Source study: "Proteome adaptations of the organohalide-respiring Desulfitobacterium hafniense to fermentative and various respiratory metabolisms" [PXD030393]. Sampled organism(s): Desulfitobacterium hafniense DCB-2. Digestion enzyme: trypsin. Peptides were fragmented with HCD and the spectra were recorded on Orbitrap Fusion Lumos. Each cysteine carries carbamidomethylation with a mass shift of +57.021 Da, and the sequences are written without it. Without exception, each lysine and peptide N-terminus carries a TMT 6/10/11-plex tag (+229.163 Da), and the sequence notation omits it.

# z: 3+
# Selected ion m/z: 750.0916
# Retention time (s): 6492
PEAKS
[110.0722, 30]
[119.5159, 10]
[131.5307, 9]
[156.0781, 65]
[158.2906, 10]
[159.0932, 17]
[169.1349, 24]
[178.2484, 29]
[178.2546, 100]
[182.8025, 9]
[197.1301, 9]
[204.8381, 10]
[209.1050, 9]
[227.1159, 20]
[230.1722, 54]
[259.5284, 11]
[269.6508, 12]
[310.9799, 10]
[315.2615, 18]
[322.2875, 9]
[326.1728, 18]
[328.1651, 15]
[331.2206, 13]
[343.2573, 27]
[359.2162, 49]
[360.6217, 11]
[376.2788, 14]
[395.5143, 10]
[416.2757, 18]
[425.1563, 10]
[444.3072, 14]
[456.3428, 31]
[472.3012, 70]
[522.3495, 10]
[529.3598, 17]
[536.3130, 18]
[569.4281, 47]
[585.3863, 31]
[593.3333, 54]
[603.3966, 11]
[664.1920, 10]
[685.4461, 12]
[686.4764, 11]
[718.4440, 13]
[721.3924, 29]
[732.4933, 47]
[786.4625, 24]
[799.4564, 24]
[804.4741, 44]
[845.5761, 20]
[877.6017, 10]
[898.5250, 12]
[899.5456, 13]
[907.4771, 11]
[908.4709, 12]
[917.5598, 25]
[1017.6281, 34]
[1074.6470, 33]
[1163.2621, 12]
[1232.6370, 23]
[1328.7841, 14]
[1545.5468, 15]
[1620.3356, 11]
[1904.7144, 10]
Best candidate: VSISTSLVPVEWQGCK (confidence 0.99)
Modified residues: only the fixed ones
Monoisotopic mass: 2247.2339 Da
Matched intensity: 27%
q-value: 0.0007
From protein: Elongation factor G (Dhaf_2972, B8FYS2)
Location: 60-75
Neutral mass: 2247.253 Da
Identified fragments:
- 159.0932: immonium W
- 230.1722: cleaved tag
- 326.1728: PVE internal
- 376.2788: y1+
- 416.2757: b2+
- 529.3598: b3+
- 536.3130: y2+
- 593.3333: y3+
- 721.3924: y4+
- 786.4625: b6-H2O+
- 804.4741: b6+
- 899.5456: b7-H2O+
- 907.4771: y5+
- 917.5598: b7+
- 1232.6370: y8+